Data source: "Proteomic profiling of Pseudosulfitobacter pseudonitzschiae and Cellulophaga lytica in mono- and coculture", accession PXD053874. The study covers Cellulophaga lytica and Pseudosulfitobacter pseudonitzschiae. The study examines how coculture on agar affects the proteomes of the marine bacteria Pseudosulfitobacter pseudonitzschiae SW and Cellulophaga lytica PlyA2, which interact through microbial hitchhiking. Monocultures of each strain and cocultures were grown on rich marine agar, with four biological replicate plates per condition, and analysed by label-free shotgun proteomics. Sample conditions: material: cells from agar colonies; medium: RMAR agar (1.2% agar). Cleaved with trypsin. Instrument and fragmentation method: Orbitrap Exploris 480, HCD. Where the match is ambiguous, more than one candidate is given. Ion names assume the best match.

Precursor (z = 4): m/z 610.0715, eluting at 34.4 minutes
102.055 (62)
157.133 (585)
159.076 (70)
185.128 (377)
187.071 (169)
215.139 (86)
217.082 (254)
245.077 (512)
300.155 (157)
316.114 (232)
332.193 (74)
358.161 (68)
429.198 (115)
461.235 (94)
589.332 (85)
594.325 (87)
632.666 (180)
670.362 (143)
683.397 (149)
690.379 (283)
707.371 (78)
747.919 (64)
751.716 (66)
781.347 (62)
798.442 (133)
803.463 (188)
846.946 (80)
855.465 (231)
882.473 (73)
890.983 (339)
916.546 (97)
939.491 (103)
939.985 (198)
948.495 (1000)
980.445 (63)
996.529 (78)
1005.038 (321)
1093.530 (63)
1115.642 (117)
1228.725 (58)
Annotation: 332.193 y3 | 461.235 y4 | 589.332 y5 | 690.379 y6 | 803.463 y7 | 916.546 y8 | 1115.642 y10 | 1228.725 y11 | 683.397 y12^2 | 747.919 y13^2 | 798.442 y14^2 | 855.465 y15^2 | 890.983 y16^2 | 594.325 y16^3 | 948.495 y17^2 | 632.666 y17^3 | 1005.038 y18^2 | 670.362 y18^3 | 751.716 y20^3 | 185.128 b2 | 300.155 b3 | 429.198 b4 | 846.946 y15-NH3^2 | 882.473 y16-NH3^2 | 939.491 y17-H2O^2 | 939.985 y17-NH3^2 | 996.529 y18-NH3^2 | 157.133 a2 | 159.076 internal AD-CO | 187.071 internal AD | 215.139 internal LT | 217.082 internal DE-CO | 245.077 internal DE | 316.114 internal ADE | 358.161 internal DEI | 102.055 immonium E
Leading candidate: LADEIDANTEHLAQLLTKEQGK
How sure: confident, 99%
Also possible: -
PTMs: none | Molecular formula: C104H173N29O38 | Matched intensity: 96% | Bonds covered: 17 of 21 | Organism: Cellulophaga lytica | Precursor neutral mass: 2436.257 Da